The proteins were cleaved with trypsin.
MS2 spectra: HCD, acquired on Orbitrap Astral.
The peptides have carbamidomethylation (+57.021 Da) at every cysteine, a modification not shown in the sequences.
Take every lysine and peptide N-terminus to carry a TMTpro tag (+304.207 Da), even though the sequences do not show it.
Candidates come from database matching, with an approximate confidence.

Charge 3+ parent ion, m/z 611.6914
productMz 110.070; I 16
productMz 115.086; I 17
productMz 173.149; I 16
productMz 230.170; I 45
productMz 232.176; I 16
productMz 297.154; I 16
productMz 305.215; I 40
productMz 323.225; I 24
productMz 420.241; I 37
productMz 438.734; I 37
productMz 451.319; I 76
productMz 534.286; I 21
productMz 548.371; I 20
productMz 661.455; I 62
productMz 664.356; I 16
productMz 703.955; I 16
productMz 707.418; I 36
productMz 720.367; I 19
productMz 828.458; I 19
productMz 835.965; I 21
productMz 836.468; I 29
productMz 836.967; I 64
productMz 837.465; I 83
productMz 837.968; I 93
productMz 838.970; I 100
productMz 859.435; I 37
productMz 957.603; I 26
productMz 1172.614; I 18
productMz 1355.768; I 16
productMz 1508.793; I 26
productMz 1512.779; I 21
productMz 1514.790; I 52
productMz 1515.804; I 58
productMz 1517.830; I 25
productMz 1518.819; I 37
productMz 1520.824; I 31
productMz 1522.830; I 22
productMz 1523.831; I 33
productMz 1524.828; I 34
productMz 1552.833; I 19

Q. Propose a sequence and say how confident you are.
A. DNWRPAQPLK
Probability correct: 0.99
Runners-up: none close

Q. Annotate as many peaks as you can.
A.
451.319: y1 +K
661.455: y3 +PL
957.603: y6 +PAQ
707.418: y9^2 +NWR
420.241: b1 +D
534.286: b2 +N
720.367: b3 +W
438.734: b4^2 +R
1172.614: b7 +PAQ
859.435: b4-NH3
297.154: int(PAQ)
305.215: tag ion